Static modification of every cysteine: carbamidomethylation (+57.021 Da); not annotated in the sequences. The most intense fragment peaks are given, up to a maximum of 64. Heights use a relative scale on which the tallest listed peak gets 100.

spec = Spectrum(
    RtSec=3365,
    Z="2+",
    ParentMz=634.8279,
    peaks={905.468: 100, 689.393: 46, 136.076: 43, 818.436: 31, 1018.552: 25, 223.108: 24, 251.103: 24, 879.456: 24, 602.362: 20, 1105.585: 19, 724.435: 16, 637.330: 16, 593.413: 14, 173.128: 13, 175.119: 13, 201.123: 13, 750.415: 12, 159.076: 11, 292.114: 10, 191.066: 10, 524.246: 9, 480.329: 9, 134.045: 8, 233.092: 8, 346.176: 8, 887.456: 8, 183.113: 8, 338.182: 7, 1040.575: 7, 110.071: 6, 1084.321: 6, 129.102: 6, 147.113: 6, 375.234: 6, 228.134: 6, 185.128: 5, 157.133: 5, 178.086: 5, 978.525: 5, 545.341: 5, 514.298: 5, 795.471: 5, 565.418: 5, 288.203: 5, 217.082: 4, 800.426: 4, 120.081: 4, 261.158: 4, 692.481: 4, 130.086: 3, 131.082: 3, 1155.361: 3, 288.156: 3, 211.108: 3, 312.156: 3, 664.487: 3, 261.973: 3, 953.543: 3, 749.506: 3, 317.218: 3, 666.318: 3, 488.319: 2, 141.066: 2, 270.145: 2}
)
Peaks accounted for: 905.468 is y9, 689.393 is y7, 136.076 is imm. Y, 818.436 is y8, 1018.552 is y10, 223.108 is a2, 251.103 is b2, 602.362 is y6, 1105.585 is y11, 173.128 is SI-CO internal, 175.119 is y1, 201.123 is SI internal, 233.092 is b2-H2O, 346.176 is b3-H2O, 887.456 is y9-H2O, 183.113 is SI-H2O internal, 375.234 is y3, 228.134 is GGL internal, 545.341 is y5, 288.203 is y2, 217.082 is SE internal, 800.426 is y8-H2O, 288.156 is SIS internal, 488.319 is y4, 270.145 is SIS-H2O internal
Rank 1: YSISESGGLSLR (0.99)
Chemical formula: C54H89N15O20 | Intensity explained: 63% | Neutral mass: 1267.641 Da | Residues whose order the peaks leave open: none
Further peaks fit a co-eluting peptide: RIPIIVGTGSNCTDVAVK (3+), giving 147.113 is y1, 317.218 is y3, 480.329 is b4, 593.413 is b5, 692.481 is b6, 749.506 is b7

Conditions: Protease used: trypsin. MS2 spectra: HCD, acquired on Orbitrap Exploris 480.